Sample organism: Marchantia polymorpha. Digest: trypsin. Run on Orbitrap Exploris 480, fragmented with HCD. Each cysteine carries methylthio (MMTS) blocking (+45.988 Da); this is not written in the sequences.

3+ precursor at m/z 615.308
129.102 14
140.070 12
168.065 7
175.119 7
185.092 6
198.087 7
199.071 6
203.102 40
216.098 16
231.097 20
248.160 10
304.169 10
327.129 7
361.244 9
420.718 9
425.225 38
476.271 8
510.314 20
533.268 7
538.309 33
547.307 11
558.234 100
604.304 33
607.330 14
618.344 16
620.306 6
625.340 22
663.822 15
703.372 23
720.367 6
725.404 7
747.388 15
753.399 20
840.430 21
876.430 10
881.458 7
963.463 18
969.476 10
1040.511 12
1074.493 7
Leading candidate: RGPNISQQSEQ[Deamidated]AADLTK
Confidence: very high, 99%
Also possible: none
Mods: deamidation on Q11
Chemical formula: C75H126N24O30
Calculated monoisotopic mass: 1842.9072 Da
Bonds covered: 12 of 16
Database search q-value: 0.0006
Residues the ladder does not order: R1-N4, T16-K17
Fragment assignments:
129.102 14 y1-H2O
140.070 12 n/a
168.065 7 n/a
175.119 7 n/a
185.092 6 n/a
198.087 7 n/a
199.071 6 n/a
203.102 40 n/a
216.098 16 n/a
231.097 20 n/a
248.160 10 y2
304.169 10 b6-H2O 2+
327.129 7 n/a
361.244 9 y3
420.718 9 n/a
425.225 38 b4
476.271 8 y4
510.314 20 a5
533.268 7 n/a
538.309 33 b5
547.307 11 y5
558.234 100 n/a
604.304 33 n/a
607.330 14 b6-H2O
618.344 16 y6
620.306 6 n/a
625.340 22 b6
663.822 15 n/a
703.372 23 n/a
720.367 6 n/a
725.404 7 a7
747.388 15 y7
753.399 20 b7
840.430 21 n/a
876.430 10 y8
881.458 7 b8
963.463 18 y9
969.476 10 n/a
1040.511 12 n/a
1074.493 7 y10-NH3